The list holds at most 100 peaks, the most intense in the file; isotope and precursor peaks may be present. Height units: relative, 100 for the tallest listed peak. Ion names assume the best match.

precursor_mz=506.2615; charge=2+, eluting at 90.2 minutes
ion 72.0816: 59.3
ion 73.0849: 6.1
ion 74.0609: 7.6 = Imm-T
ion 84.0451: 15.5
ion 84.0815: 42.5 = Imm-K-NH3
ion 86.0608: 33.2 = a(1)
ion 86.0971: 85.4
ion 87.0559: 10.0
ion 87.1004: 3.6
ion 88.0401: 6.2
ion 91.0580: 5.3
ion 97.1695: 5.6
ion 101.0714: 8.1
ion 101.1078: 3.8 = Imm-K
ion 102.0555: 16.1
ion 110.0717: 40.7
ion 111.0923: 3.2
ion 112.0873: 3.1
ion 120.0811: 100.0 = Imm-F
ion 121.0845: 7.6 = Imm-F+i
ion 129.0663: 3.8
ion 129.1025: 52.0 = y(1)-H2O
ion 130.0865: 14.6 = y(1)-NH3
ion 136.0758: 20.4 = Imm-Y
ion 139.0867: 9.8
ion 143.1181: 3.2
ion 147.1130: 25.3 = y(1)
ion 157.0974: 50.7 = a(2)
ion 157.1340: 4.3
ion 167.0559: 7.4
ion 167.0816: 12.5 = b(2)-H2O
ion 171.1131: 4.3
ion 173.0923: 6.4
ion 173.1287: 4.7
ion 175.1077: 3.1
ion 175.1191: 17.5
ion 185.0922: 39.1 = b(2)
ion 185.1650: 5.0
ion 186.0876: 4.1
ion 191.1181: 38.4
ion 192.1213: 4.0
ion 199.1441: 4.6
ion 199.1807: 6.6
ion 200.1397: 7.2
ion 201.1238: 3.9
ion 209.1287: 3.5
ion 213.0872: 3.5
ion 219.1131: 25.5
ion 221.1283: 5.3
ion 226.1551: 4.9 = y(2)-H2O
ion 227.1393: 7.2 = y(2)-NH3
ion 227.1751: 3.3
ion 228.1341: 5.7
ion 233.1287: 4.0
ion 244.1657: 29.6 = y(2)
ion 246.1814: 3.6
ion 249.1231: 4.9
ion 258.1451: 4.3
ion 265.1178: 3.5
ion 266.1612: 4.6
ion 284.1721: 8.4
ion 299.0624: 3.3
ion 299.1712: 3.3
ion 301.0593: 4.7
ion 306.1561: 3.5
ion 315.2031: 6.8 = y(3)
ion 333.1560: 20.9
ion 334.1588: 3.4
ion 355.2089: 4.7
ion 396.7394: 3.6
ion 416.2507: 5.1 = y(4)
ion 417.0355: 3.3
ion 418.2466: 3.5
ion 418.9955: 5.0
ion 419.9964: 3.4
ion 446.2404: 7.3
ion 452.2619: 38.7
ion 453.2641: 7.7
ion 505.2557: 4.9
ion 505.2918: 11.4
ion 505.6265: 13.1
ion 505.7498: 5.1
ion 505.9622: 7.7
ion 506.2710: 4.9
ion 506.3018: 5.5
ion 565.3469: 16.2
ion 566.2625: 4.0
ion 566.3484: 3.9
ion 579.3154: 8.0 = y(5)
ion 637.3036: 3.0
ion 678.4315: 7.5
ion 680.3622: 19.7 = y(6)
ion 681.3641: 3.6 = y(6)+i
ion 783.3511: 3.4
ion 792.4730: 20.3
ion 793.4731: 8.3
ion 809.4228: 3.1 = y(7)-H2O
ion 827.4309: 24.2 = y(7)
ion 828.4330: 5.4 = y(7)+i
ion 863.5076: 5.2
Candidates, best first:
- (ac)-AAFTYTAPK (0.75)
- other (0.25)

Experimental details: The origin of the sample is Drosophila melanogaster. Sample details: strain: S2R+; material: cells; genotype: control knockdown (lacZ dsRNA). Proteins were digested with trypsin. Acquired on Q Exactive Plus with HCD.